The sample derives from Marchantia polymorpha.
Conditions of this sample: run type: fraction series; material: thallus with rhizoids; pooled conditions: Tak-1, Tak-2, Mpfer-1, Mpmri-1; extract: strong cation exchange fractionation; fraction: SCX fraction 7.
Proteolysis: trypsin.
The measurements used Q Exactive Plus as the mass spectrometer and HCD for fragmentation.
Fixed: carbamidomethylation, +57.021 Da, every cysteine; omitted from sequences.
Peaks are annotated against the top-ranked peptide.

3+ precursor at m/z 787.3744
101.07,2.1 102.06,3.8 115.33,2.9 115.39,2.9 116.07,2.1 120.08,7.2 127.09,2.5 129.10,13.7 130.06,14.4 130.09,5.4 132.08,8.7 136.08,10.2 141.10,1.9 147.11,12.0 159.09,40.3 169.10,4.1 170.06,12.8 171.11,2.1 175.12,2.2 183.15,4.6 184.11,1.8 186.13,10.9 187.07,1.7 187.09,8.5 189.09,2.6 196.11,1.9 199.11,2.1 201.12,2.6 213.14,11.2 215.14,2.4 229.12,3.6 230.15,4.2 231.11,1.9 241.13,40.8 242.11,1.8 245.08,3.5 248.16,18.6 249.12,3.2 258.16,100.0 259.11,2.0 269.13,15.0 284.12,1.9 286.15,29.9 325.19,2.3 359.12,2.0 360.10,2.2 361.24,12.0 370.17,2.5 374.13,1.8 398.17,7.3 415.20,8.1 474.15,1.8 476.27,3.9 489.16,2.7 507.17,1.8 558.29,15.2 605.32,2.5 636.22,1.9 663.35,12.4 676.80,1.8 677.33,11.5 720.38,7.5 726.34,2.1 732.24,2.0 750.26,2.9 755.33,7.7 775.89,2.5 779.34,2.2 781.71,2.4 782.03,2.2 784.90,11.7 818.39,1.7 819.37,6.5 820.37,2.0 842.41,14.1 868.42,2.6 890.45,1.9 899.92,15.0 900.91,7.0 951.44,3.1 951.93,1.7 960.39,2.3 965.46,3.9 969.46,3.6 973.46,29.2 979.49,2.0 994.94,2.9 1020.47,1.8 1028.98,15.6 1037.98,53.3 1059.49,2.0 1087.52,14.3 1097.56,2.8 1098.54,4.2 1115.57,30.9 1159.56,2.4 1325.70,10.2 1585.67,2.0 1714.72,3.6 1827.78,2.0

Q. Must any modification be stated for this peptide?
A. No modification to report.

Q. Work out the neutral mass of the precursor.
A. It comes to 2359.101 Da, via (m/z − 1.00728) × 3.

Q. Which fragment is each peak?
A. 101.07 -> immonium Q | 102.06 -> immonium E | 116.07 -> y(2)-17(2+) | 120.08 -> immonium F | 129.10 -> y(1)-18 | 130.09 -> y(1)-17 | 147.11 -> y(1) | 159.09 -> immonium W | 201.12 -> internal-VE-28 | 215.14 -> internal-IT | 229.12 -> internal-VE | 230.15 -> y(2)-18 | 245.08 -> internal-DE | 248.16 -> y(2) | 258.16 -> a(2) | 286.15 -> b(2) | 325.19 -> internal-NPI | 359.12 -> internal-DEN | 360.10 -> internal-DDE | 361.24 -> y(3) | 415.20 -> b(3) | 474.15 -> internal-DDEN | 476.27 -> y(4) | 507.17 -> internal-EFDD | 558.29 -> y(9)(2+) | 605.32 -> y(5) | 663.35 -> y(11)(2+) | 720.38 -> y(12)(2+) | 755.33 -> internal-PQREED | 775.89 -> y(13)-18(2+) | 784.90 -> y(13)(2+) | 842.41 -> y(14)(2+) | 890.45 -> y(7) | 899.92 -> y(15)(2+) | 973.46 -> y(16)(2+) | 1028.98 -> y(17)-18(2+) | 1037.98 -> y(17)(2+) | 1087.52 -> y(18)(2+) | 1097.56 -> y(9)-18 | 1098.54 -> y(9)-17 | 1115.57 -> y(9) | 1325.70 -> y(11)

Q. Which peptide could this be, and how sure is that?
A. WVEFDDENPIPQREEDITK
Certainty: 99%

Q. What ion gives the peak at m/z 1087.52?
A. m/z 1087.52: y(18)(2+), the last 18 residues (VEFDDENPIPQREEDITK), charge 2+.

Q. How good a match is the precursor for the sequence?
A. Calculation gives m/z 787.3729, hence an error of +1.9 ppm.

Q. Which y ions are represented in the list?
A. y1, y2, y3, y4, y5, y7, y9, y11, y12, y13, y14, y15, y16, y17 and y18.

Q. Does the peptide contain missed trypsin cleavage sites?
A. Number missed: 1, directly after R13.